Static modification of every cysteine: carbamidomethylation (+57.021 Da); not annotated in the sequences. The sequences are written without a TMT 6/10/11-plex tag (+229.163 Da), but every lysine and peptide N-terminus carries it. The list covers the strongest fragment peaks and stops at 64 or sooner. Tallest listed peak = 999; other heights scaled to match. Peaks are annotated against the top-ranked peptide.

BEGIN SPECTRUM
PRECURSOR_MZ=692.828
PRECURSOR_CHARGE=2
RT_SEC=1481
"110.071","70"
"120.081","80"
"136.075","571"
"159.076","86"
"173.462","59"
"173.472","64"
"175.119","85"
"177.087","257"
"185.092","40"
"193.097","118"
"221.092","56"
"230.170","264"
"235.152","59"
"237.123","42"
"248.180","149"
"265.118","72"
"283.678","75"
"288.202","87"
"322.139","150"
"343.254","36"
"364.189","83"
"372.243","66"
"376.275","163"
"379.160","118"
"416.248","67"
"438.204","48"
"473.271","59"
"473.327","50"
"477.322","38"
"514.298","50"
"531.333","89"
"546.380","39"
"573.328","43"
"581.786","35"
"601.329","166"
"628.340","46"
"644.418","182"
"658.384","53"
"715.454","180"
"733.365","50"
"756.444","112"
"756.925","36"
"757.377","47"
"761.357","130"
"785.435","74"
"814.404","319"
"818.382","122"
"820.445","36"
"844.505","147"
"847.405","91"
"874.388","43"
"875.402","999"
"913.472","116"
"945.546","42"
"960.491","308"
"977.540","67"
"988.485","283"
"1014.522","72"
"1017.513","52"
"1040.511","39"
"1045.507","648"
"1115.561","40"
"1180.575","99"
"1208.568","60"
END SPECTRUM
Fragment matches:
136.075	immonium Y
159.076	y2-H2O
177.087	y2
193.097	int. GY-CO
221.092	int. GY
230.170	tag ion
237.123	int. YT-CO
265.118	int. YT
322.139	y3-H2O
379.160	y4-H2O
416.248	b1
473.271	b2
573.328	a3
601.329	b3
733.365	a4
761.357	b4
818.382	b5
847.405	a6
875.402	b6
960.491	a7
988.485	b7
1017.513	a8
1045.507	b8
1180.575	a9
1208.568	b9
Possible peptides:
1. WGQCGGIGYTG (0.99)
Modified residues: only the fixed ones
Chemical formula: C58[13C]4H90N15[15N]O18S
Calculated monoisotopic mass: 1383.6444 Da
Share of listed intensity explained: 61%
Cleavages seen: 9 of 10
Precursor neutral mass: 1383.641 Da
Specificity: one end was not made by the enzyme
Order not fixed by the main ion series: T10-G11

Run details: Taxonomy: Thermochaetoides thermophila. Experimental condition: strain: CGMCC 3.17990; material: mycelium; medium: CCM medium; time: 3 days growth; temperature: 30, 50 and 55 °C mixed in one TMT set; fraction: 11. The enzyme used for digestion was trypsin. Precursors were fragmented using HCD; instrument: Q Exactive Plus.